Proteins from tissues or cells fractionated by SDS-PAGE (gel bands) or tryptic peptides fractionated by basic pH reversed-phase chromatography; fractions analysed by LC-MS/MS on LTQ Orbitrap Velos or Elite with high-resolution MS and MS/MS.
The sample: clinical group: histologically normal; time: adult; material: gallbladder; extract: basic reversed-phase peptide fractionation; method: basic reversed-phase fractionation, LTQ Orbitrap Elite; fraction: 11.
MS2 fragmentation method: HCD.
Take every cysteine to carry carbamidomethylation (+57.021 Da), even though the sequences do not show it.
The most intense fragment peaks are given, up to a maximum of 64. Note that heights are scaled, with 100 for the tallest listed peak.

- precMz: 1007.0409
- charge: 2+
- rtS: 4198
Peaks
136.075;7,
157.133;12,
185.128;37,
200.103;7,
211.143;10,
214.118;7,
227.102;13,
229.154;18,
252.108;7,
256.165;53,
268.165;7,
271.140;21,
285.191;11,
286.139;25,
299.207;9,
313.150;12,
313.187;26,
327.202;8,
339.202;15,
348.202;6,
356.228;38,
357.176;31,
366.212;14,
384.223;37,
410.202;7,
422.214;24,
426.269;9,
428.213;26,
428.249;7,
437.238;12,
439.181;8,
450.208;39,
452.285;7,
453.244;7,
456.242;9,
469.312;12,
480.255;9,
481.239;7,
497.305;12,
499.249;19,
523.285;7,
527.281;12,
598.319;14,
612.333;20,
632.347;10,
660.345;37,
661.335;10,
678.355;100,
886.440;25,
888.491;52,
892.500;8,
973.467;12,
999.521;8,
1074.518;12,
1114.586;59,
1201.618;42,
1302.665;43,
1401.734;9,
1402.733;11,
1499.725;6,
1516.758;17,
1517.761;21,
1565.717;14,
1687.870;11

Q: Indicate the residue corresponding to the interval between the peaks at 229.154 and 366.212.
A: Gap: 137.058 | Match: histidine (H) | Residue mass: 137.059

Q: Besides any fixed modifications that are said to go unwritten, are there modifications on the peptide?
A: None.

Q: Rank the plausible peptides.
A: IAAAGLDVTSPEPLPTNHPL - near certain, 99%

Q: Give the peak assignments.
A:
157.13  a2
185.13  b2
200.10  int AAG
211.14  y2-H2O
214.12  int AAA
227.10  int PE
229.15  y2
252.11  int NH
256.17  b3
271.14  int AAAG
286.14  int GLD
299.21  a4
313.15  int PTN
313.19  int AAGL
327.20  b4
348.20  y3-H2O
356.23  a5
357.18  int AGLD
366.21  y3
384.22  b5
437.24  int PEPL
450.21  int PTNH
469.31  a6
480.26  y4
497.31  b6
523.29  int PLPTN
612.33  b7
660.35  y6-H2O
678.36  y6
888.49  y8
999.52  y9-H2O
1114.59  y10
1201.62  y11
1302.67  y12
1401.73  y13
1402.73  y13 iso1
1499.73  y14-NH3
1516.76  y14
1517.76  y14 iso1

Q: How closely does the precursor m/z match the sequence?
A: The error is +4.7 ppm relative to the theoretical m/z of 1007.0362.

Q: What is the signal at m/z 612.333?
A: m/z 612.333 is labelled b7, which refers to the first 7 residues (IAAAGLD), charge 1+.